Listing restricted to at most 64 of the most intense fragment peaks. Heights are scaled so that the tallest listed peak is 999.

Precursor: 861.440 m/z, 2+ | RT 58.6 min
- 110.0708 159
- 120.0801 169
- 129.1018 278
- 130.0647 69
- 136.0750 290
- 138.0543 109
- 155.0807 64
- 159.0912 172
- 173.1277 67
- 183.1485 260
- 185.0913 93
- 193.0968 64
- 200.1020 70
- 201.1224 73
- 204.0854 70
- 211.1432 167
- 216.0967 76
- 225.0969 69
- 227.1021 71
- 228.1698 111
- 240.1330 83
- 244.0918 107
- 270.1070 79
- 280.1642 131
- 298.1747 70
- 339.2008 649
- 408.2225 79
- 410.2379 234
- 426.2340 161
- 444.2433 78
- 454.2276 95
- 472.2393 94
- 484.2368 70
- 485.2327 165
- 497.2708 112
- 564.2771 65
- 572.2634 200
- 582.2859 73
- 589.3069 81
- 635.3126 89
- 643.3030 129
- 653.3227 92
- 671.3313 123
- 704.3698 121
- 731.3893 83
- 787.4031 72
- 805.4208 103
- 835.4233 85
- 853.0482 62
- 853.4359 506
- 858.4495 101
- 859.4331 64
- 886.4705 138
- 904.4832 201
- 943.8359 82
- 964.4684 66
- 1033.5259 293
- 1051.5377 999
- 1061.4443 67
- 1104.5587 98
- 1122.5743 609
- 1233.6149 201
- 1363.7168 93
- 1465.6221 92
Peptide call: SSSPLQAPTPLASHTVE, probability 99%
Calculated monoisotopic mass: 1720.8632 Da
Intensity explained: 64%
Bonds covered: 8 of 16
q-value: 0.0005
Organism: Homo sapiens
Measured neutral mass: 1720.865 Da
Residues whose order the peaks leave open: S1-P4, P8-T9, P10-L11, H14-E17
Identified fragments: [(110.0708, "Imm-H"), (173.1277, "int TV-CO"), (183.1485, "int PL-CO"), (185.0913, "int SP"), (200.1020, "int QA"), (201.1224, "int TV"), (211.1432, "int PL"), (225.0969, "int SH"), (244.0918, "b3-H2O"), (280.1642, "int SPL-H2O"), (298.1747, "int SPL"), (339.2008, "int PLQ"), (410.2379, "int PLQA"), (426.2340, "int SPLQ"), (444.2433, "a5"), (454.2276, "b5-H2O"), (472.2393, "b5"), (485.2327, "y4"), (572.2634, "y5"), (582.2859, "b6-H2O"), (643.3030, "y6"), (653.3227, "b7-H2O"), (671.3313, "b7"), (835.4233, "y8-H2O"), (853.4359, "y8"), (1033.5259, "y10-H2O"), (1051.5377, "y10"), (1104.5587, "y11-H2O"), (1122.5743, "y11"), (1233.6149, "y12-NH3"), (1363.7168, "y13")]

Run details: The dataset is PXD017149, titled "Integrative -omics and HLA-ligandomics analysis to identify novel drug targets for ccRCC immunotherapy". Derived from Homo sapiens. The peptides were not produced by a protease digestion step. The fragmentation method was HCD, and the measurements were made on LTQ Orbitrap.